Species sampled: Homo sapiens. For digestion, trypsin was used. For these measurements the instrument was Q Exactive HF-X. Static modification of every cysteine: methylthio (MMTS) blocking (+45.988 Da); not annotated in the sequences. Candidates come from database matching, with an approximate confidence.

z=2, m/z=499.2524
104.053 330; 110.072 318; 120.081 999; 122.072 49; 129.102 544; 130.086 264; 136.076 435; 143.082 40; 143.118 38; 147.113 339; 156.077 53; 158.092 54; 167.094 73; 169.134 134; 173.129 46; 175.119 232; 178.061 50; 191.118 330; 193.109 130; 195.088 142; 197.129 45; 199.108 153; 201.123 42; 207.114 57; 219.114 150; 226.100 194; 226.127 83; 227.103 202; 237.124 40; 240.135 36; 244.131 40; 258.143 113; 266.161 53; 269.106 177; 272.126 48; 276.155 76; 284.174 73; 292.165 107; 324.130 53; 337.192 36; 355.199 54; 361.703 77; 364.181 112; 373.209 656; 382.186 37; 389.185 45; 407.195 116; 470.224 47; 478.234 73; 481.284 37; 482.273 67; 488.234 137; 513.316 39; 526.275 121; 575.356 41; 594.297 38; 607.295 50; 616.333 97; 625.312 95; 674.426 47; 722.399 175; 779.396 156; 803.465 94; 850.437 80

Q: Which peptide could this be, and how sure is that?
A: FAYKDPEK
Match probability: 99%
Other candidates: none found

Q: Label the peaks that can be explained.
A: F immonium at 120.081, y3 at 373.209, y1-H2O at 129.102, Y immonium at 136.076, y1 at 147.113, a2 at 191.118, y1-NH3 at 130.086, internal-PE at 227.103, y6 at 779.396, internal-PE-CO at 199.108, b2 at 219.114, y4 at 488.234, internal-YKD at 407.195, y2-H2O at 258.143, internal-YK at 292.165, y5 at 616.333, y7 at 850.437, y2 at 276.155, internal-AYKD at 478.234, y3-H2O at 355.199, b5-H2O at 607.295, y4-H2O at 470.224, internal-KD at 244.131

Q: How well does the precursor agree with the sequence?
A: From the calculated m/z, 499.2531, an error of -1.4 ppm follows.

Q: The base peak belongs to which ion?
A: m/z 120.081 corresponds to F immonium, i.e. the immonium ion of phenylalanine.

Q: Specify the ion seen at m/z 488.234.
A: mz=488.234; ion=y4; description=the last 4 residues (DPEK), charge 1+